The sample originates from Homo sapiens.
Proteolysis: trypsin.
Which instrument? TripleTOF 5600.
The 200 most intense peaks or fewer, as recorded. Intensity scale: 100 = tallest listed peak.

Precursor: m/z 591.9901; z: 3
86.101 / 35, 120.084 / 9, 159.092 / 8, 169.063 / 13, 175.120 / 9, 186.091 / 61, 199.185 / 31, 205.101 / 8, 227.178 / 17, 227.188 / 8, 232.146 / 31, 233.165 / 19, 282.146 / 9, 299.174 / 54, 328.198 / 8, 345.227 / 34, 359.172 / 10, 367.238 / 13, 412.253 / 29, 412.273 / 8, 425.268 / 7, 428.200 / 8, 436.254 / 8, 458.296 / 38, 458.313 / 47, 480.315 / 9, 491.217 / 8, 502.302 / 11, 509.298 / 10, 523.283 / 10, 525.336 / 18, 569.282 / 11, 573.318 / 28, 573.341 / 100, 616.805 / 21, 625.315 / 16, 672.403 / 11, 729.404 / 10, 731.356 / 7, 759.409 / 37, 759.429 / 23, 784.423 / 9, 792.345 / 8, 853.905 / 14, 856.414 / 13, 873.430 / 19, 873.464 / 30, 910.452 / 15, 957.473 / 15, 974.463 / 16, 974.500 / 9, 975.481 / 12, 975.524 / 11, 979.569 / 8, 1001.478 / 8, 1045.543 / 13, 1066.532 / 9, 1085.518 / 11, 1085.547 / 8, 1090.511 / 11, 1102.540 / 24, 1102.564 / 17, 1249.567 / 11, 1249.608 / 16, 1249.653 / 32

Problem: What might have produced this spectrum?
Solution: GQLLIFGATNWDLIGR
Confidence in the match: 0.99

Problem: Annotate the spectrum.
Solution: [(175.120, "y1+"), (232.146, "y2+"), (345.227, "y3+"), (458.313, "y4+"), (573.341, "y5+"), (759.409, "y6+"), (873.464, "y7+"), (974.500, "y8+"), (1045.543, "y9+"), (523.283, "y9++"), (1102.564, "y10+"), (1249.653, "y11+"), (625.315, "y11++"), (186.091, "b2+"), (299.174, "b3+"), (412.253, "b4+"), (525.336, "b5+"), (672.403, "b6+"), (328.198, "y3-NH3+"), (856.414, "y7-NH3+"), (957.473, "y8-NH3+"), (1085.547, "y10-NH3+"), (616.805, "y11-NH3++"), (729.404, "y13-H2O++"), (169.063, "b2-NH3+"), (282.146, "b3-NH3+"), (227.178, "int. LL"), (159.092, "W immonium")]

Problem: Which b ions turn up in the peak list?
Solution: b2, b3, b4, b5 and b6.

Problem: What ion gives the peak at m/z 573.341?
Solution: m/z 573.341, ion y5+, the last 5 residues (DLIGR), charge 1+.